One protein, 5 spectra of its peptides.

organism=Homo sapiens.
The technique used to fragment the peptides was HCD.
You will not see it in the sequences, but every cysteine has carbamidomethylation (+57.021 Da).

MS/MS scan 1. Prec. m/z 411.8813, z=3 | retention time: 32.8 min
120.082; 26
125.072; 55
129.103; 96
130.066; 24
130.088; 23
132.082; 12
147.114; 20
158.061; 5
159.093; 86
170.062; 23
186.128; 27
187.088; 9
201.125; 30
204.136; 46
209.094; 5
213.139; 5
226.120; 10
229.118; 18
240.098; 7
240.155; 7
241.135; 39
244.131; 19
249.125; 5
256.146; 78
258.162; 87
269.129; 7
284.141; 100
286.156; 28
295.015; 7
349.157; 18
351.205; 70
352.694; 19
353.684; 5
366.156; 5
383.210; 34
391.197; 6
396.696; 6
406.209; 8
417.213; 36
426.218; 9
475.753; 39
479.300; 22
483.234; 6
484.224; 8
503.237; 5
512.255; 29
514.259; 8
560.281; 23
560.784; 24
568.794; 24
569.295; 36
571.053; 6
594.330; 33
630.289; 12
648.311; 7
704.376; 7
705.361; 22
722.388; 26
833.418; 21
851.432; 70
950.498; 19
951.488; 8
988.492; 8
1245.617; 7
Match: PWVEQDKFGK
ID confidence: high, 99%
Next best: none in contention
Ions assigned: 284.141 is b2, 129.103 is y1-H2O, 258.162 is internal-WV-CO, 159.093 is immonium W, 256.146 is a2, 851.432 is y7, 351.205 is y3, 204.136 is y2, 475.753 is y8++, 417.213 is y7-H2O++, 383.210 is b3, 594.330 is y5, 201.125 is internal-VE-CO, 512.255 is b4, 286.156 is internal-WV, 120.082 is immonium F, 722.388 is y6, 560.784 is y9-NH3++ iso1, 568.794 is y9++, 560.281 is y9-NH3++, 130.088 is y1-NH3, 479.300 is y4, 705.361 is y6-NH3, 833.418 is y7-H2O, 147.114 is y1, 244.131 is internal-DK, 950.498 is y8, 352.694 is y6-H2O++, 229.118 is internal-VE, 426.218 is y7++, 406.209 is precursor-NH3+++, 240.155 is y4++, 704.376 is y6-H2O, 391.197 is internal-DKF

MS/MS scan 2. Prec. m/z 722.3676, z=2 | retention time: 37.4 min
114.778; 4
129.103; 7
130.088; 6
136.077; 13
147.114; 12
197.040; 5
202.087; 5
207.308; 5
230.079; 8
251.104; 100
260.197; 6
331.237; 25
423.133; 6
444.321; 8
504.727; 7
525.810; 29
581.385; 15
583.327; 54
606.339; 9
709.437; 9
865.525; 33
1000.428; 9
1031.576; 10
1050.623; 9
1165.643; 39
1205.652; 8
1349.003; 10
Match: DYN[Deamidated]GGAGVQHIALK
ID confidence: high, 99%
Next best: none in contention
Ions assigned: 251.104 is a2, 583.327 is y12++, 1165.643 is y12, 865.525 is y8, 525.810 is y11++, 331.237 is y3, 581.385 is y5, 136.077 is immonium Y, 147.114 is y1, 1050.623 is y11, 709.437 is y6, 1000.428 is b10, 444.321 is y4, 230.079 is internal-N[Deamidated]GG, 129.103 is y1-H2O, 130.088 is y1-NH3, 260.197 is y2

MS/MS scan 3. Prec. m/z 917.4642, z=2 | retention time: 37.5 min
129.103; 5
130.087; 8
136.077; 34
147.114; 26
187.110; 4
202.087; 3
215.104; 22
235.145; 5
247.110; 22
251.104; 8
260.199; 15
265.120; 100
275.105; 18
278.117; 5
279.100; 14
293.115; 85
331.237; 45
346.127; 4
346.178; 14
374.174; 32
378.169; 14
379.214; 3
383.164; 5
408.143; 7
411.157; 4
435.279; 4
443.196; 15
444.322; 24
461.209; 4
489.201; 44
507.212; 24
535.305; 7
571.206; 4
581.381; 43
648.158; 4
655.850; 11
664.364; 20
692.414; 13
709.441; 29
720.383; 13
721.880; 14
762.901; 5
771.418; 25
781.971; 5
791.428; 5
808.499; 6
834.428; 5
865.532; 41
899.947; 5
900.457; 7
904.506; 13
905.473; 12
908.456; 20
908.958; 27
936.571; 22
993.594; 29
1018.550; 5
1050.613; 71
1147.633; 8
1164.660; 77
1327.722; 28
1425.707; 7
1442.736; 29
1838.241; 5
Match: EYVDYNGGAGVQHIALK
ID confidence: high, 99%
Next best: none in contention
Ions assigned: 265.120 is a2, 293.115 is b2, 1164.660 is y12, 1050.613 is y11, 331.237 is y3, 489.201 is b4-H2O, 581.381 is y5, 865.532 is y8, 136.077 is immonium Y, 374.174 is b3-H2O, 1442.736 is y14, 709.441 is y6, 993.594 is y10, 1327.722 is y13, 908.958 is precursor-NH3++, 147.114 is y1, 771.418 is y15++, 507.212 is b4, 444.322 is y4, 215.104 is internal-VD, 936.571 is y9, 664.364 is y13++, 908.456 is precursor-H2O++, 275.105 is b2-H2O, 260.199 is y2, 279.100 is internal-DY, 378.169 is internal-YVD, 721.880 is y14++, 692.414 is y6-NH3, 655.850 is y13-NH3++, 251.104 is internal-DY-CO, 1147.633 is y12-NH3, 130.087 is y1-NH3, 762.901 is y15-NH3++, 278.117 is internal-YN, 129.103 is y1-H2O, 187.110 is internal-VD-CO, 379.214 is internal-QHI

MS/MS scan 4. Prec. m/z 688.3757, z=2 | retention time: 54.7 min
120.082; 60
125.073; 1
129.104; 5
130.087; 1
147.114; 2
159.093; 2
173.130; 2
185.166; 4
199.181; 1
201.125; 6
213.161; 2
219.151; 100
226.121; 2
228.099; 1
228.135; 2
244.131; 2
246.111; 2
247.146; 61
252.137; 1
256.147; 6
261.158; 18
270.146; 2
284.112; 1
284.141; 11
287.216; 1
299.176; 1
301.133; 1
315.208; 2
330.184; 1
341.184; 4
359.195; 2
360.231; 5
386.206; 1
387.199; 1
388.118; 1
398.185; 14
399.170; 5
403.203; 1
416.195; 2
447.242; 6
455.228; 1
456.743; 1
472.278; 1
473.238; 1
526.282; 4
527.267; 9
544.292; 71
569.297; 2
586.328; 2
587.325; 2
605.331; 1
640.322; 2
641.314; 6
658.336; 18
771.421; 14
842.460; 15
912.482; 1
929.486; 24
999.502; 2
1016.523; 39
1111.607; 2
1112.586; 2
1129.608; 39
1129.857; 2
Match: FVLSSALNPWNK
ID confidence: high, 99%
Next best: none in contention
Ions assigned: 219.151 is a2, 544.292 is y4, 247.146 is b2, 120.082 is immonium F, 1016.523 is y9, 1129.608 is y10, 929.486 is y8, 261.158 is y2, 658.336 is y5, 842.460 is y7, 398.185 is internal-NPW, 771.421 is y6, 284.141 is internal-PW, 527.267 is y4-NH3, 641.314 is y5-NH3, 201.125 is internal-LS, 256.147 is internal-PW-CO, 447.242 is y3, 360.231 is b3, 129.104 is y1-H2O, 185.166 is internal-VL-CO, 526.282 is y4-H2O, 159.093 is immonium W, 1111.607 is y10-H2O, 173.130 is internal-LS-CO, 147.114 is y1, 1112.586 is y10-NH3, 213.161 is internal-VL, 587.325 is b6-H2O, 246.111 is internal-SSA, 244.131 is y2-NH3, 999.502 is y9-NH3, 359.195 is internal-LSSA, 228.135 is internal-LN, 912.482 is b9-NH3, 605.331 is b6, 386.206 is internal-SALN, 228.099 is internal-SSA-H2O, 301.133 is internal-WN, 130.087 is y1-NH3

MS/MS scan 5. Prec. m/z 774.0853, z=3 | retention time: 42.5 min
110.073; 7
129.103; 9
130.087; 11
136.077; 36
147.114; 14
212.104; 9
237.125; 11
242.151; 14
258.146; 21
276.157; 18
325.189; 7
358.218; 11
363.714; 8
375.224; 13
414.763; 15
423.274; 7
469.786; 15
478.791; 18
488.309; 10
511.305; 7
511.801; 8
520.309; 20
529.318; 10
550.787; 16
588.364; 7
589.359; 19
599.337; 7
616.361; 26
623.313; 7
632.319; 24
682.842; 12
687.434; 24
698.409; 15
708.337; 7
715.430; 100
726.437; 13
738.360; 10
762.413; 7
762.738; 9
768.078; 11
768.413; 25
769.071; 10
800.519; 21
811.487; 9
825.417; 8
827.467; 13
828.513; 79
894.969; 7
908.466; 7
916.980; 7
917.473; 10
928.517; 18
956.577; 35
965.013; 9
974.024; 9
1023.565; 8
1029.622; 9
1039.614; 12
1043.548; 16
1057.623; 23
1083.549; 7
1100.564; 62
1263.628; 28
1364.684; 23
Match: [Acetyl]-KVKFAVLQTYGDTTHTLVEK
ID confidence: fairly high, 90%
Next best: none in contention
Ions assigned: 1100.564 is y10, 136.077 is immonium Y, 1263.628 is y11, 768.413 is precursor-NH3+++, 632.319 is y11++, 1364.684 is y12, 258.146 is y2-H2O, 589.359 is y5, 928.517 is y8, 276.157 is y2, 1043.548 is y9, 550.787 is y10++, 147.114 is y1, 242.151 is internal-LQ, 375.224 is y3, 827.467 is y7, 682.842 is y12++, 768.078 is precursor-H2O+++, 130.087 is y1-NH3, 529.318 is b9++, 738.360 is y13-NH3++, 488.309 is y4, 965.013 is b17-NH3++, 129.103 is y1-H2O, 363.714 is y6++, 623.313 is y11-H2O++, 110.073 is immonium H, 916.980 is b16++, 1083.549 is y10-NH3, 908.466 is b16-NH3++

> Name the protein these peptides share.
4-hydroxyphenylpyruvate dioxygenase (HPD, P32754).

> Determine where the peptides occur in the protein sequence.
FVLSSALNPWNK (69-80), PWVEQDKFGK (121-130), KVKFAVLQTYGDTTHTLVEK (130-149), EYVDYNGGAGVQHIALK (254-270), DYNGGAGVQHIALK (257-270).

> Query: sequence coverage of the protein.
58 of 393 residues, which is 15%.